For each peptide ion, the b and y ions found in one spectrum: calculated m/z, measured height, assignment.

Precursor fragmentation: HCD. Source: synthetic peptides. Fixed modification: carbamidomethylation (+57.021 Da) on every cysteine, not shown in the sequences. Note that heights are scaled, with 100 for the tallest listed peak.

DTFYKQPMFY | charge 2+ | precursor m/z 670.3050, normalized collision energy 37
182.081	71	y1
217.082	33	b2
329.150	73	y2
364.150	38	b3
392.187	5	b6^2+
440.714	3	b7^2+
460.190	4	y3
527.214	25	b4
557.243	32	y4
655.309	18	b5
685.301	2	y5
783.367	100	b6
813.396	6	y6
880.420	7	b7
976.460	3	y7
1011.460	5	b8

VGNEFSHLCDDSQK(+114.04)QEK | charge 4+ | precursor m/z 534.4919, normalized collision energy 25
147.113	7	y1
157.097	14	b2
271.140	4	b3
276.155	5	y2
323.680	2	y4^2+
387.709	1	y5^2+
400.183	2	b4
404.214	7	y3
431.225	12	y6^2+
488.738	6	y7^2+
501.228	1	y11^3+
530.239	19	y12^3+
546.252	2	y8^2+
577.918	2	b14^3+
579.262	7	y13^3+
580.245	3	b10^2+
622.276	9	y14^3+
626.267	5	y9^2+
637.759	8	b11^2+
646.352	19	y4
660.290	45	y15^3+
663.618	2	b16^3+
679.297	100	y16^3+
681.275	3	b12^2+
682.809	4	y10^2+
745.304	3	b13^2+
751.339	4	y11^2+
774.410	5	y5
794.855	13	y12^2+
861.442	3	y6
868.389	24	y13^2+
932.910	14	y14^2+
1091.496	2	y8

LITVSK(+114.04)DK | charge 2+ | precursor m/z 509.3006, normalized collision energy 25
227.175	31	b2
262.140	1	y2
328.223	8	b3
396.217	8	y6^2+
427.292	1	b4
452.759	3	y7^2+
504.278	4	y3
591.310	23	y4
690.378	14	y5
791.426	100	y6
904.510	4	y7

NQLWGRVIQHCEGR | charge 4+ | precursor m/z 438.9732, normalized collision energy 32
175.119	6	y1
232.140	16	y2
243.109	10	b2
261.110	5	y4^2+
329.640	19	y5^2+
361.183	18	y3
393.669	3	y6^2+
404.540	63	y10^3+
450.211	3	y7^2+
466.567	100	y11^3+
499.745	1	y8^2+
504.261	29	y12^3+
507.918	5	b12^3+
521.214	54	y4
577.796	1	y9^2+
606.307	40	y10^2+
658.273	26	y5
699.346	53	y11^2+
755.888	2	y12^2+
761.373	6	b12^2+
786.331	7	y6

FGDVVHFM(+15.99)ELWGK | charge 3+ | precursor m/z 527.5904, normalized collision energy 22
204.134	3	y2
205.097	14	b2
320.124	5	b3
328.164	1	b6^2+
390.214	2	y3
419.193	2	b4
463.726	2	y7^2+
532.255	8	y8^2+
581.789	14	y9^2+
631.324	10	y10^2+
632.340	3	y5
655.320	1	b6
688.837	48	y11^2+
717.348	100	y12^2+
926.444	2	y7

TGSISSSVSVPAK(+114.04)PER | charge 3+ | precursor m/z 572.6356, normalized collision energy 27
159.076	10	b2
175.119	2	y1
246.108	9	b3
322.180	1	y4^2+
359.193	2	b4
401.214	13	y3
406.225	77	y6^2+
446.225	1	b5
455.759	3	y7^2+
620.289	2	b7
635.841	2	y11^2+
643.352	5	y4
679.357	7	y12^2+
714.389	6	y5
719.357	1	b8
735.899	2	y13^2+
779.415	3	y14^2+
806.389	3	b9
811.442	100	y6
910.510	5	y7
997.543	12	y8
1096.611	1	y9